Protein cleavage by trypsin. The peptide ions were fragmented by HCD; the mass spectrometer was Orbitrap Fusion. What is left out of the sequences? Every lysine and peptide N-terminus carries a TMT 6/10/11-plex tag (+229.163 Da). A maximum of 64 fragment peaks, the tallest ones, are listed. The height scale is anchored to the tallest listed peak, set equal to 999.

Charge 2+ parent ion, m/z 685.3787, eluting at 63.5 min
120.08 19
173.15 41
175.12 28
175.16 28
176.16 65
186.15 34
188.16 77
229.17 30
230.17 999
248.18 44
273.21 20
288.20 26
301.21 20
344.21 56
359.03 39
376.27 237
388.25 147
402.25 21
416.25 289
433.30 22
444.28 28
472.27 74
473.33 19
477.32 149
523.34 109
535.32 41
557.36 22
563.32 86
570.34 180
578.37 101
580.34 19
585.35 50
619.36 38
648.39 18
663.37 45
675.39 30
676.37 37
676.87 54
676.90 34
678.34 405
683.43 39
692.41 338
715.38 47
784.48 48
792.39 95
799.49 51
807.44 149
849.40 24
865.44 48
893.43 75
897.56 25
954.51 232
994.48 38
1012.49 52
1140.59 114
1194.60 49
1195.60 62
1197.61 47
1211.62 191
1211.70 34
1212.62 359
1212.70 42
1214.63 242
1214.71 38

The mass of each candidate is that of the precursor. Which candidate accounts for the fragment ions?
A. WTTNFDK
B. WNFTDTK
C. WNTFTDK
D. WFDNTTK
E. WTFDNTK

Best fit: D

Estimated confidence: almost certain
What each peak is:
- whole tag, 230.17
- b3, 678.34
- y4, 692.41
- b1, 416.25
- y1, 376.27
- y6, 954.51
- y2, 477.32
- y5, 807.44
- a1, 388.25
- y3, 578.37
- b4, 792.39
- b2, 563.32
- b5, 893.43
- precursor-NH3^2, 676.87
- a5, 865.44
- a2, 535.32
- b6, 994.48
- precursor-H2O^2, 676.37
- y4-NH3, 675.39
- F immonium, 120.08